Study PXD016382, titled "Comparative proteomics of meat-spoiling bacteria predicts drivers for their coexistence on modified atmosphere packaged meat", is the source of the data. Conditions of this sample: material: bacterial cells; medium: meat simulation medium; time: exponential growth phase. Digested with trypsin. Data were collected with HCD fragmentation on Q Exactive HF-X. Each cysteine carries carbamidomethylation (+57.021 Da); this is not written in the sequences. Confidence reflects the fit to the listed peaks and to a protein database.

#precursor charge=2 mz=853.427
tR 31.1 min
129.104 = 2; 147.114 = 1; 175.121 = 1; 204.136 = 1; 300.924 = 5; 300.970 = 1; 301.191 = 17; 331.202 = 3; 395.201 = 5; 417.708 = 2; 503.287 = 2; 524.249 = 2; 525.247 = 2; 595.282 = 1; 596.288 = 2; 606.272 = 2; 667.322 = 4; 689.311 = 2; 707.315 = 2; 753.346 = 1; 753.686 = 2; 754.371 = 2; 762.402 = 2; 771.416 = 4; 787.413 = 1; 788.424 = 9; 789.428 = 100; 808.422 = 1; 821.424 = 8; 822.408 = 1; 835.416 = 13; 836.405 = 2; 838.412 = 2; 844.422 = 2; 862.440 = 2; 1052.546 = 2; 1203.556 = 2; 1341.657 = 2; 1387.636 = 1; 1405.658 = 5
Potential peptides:
1. M[+15.9949]IRPANYPEDTTPGK | 90%
Explained intensity: 20%; Cleavages seen: 5 of 14; Neutral mass: 1704.839 Da; Order not shown by the fragments: M1-Y7, P8-D10
Matched peaks: y1-18 at 129.104, y1 at 147.114, y2 at 204.136, y3 at 301.191, y5 at 503.287, precursor-64(2+) at 821.424, precursor-18(2+) at 844.422, b7 at 862.440, b10 at 1203.556, b12-64 at 1341.657, b12-18 at 1387.636, b12 at 1405.658